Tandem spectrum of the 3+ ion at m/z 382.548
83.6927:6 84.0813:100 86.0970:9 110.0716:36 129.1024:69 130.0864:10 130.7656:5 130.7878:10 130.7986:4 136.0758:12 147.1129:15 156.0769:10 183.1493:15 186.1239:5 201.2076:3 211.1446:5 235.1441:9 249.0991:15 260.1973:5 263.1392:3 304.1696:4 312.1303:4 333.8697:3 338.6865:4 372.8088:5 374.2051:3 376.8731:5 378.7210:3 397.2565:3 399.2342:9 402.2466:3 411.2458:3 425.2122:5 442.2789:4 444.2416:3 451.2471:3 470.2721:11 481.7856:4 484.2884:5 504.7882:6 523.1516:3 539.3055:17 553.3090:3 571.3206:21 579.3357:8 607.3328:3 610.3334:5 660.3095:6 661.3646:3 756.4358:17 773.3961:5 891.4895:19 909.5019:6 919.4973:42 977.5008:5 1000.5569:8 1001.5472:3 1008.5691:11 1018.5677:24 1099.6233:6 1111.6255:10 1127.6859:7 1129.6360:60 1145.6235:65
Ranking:
* RLEAHQRVH [secure, 98%]
PTMs: none
Chemical formula: C48H80N20O13
Share of listed intensity explained: 26%
Bond coverage: 6 of 8
Source protein: Zinc finger protein 227 (ZNF227, Q86WZ6)
Position in protein: 758-766
Residues whose order the peaks leave open: R1-E3
Fragment annotation: {"y(1)": 156.0769, "y(3)": 411.2458, "y(4)": 539.3055, "y(5)^2+": 338.6865, "y(6)^2+": 374.2051, "b(3)": 399.2342, "b(4)": 470.2721, "b(5)": 607.3328, "b(5)^2+": 304.1696, "b(7)": 891.4895, "a(4)": 442.2789, "a(5)": 579.3357, "prec-NH3^3+": 376.8731, "prec": 1145.6235, "immonium L/I": 86.0970, "immonium H": 110.0716}
Apparently also in the isolation window: KVYGKSSHLK, 3+, precursor 382.89. Ions: y(1) 147.1129, y(2) 260.1973, y(3) 397.2565, y(4) 484.2884, y(5) 571.3206, y(7) 756.4358, y(8) 919.4973, b(9) 1000.5569, y(9) 1018.5677

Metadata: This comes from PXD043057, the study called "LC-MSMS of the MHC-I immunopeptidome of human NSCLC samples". This sample is of Homo sapiens origin. The sample: material: lung tumor tissue; clinical group: non-small cell lung carcinoma; extract: MHC class I immunoprecipitation (W6/32), eluted peptides. Enzyme field: none; sample not digested. The measurements were made on orbitrap.